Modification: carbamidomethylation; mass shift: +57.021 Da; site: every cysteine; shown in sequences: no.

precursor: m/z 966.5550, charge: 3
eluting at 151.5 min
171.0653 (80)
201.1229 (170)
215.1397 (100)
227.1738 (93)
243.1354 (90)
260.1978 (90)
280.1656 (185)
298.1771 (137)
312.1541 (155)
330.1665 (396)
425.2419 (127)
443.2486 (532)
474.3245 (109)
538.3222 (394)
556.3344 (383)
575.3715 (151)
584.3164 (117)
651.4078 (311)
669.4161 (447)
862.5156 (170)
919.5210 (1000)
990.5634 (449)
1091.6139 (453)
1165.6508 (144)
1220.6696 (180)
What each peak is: 201.1229 b2 | 215.1397 TL internal | 227.1738 LL internal | 243.1354 EL internal | 260.1978 y2 | 280.1656 VTP-H2O internal | 298.1771 VTP internal | 312.1541 b3-H2O | 330.1665 b3 | 425.2419 b4-H2O | 443.2486 b4 | 474.3245 y4 | 538.3222 b5-H2O | 556.3344 b5 | 575.3715 y5 | 651.4078 b6-H2O | 669.4161 b6 | 862.5156 y8 | 919.5210 y9 | 990.5634 y10 | 1091.6139 y11 | 1220.6696 y12
Peptide call: LSELLLLDVTPLSLGLETAGGVMTTLIK
Probability correct: 90%
PTMs: none; Precursor error: -0.5 ppm; Backbone bonds with an ion: 13 of 27; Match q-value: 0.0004; Stretches of unproven order: L1-S2, L7-L16, G21-M23, T25-L26, I27-K28

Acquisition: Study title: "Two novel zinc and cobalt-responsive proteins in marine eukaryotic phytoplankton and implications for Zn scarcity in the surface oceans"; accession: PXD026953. Sample conditions: organism: Thalassiosira pseudonana; strain: CCMP1335; material: whole cells; treatment: cobalt added (no zinc); time: log phase; medium: EDTA-buffered trace metal seawater medium. Enzyme: trypsin. The instrument was Q Exactive.